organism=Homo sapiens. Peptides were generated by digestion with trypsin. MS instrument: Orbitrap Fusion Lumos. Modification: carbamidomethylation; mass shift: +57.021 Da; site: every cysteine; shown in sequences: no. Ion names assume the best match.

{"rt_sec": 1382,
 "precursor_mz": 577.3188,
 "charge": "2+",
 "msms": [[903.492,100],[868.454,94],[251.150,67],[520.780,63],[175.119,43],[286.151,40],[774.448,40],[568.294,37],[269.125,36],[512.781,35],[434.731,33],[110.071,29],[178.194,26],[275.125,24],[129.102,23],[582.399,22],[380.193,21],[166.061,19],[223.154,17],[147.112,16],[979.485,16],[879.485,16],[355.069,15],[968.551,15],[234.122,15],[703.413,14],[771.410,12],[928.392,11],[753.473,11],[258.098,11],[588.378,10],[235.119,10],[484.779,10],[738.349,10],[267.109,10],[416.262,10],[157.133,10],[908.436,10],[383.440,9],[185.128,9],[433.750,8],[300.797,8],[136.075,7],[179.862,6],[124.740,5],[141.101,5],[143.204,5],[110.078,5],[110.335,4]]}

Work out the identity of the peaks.
y1 at 175.119, y5 at 588.378, y6 at 703.413, y7 at 774.448, y8 at 903.492, y9^2+ at 520.780, b2 at 251.150, b3 at 380.193, b7 at 738.349, a2 at 223.154, immonium H at 110.071

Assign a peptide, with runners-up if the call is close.
LHEADATLKR
Estimated confidence: 99%

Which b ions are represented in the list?
b2, b3 and b7.

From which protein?
Golgin subfamily A member 5 (GOLGA5, Q8TBA6), residues 354 to 363.

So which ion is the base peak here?
m/z 903.492 is identified as y8, representing the last 8 residues (EADATLKR), charge 1+.

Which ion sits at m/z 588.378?
The ion y5 gives the peak at m/z 588.378; it corresponds to the last 5 residues (ATLKR), charge 1+.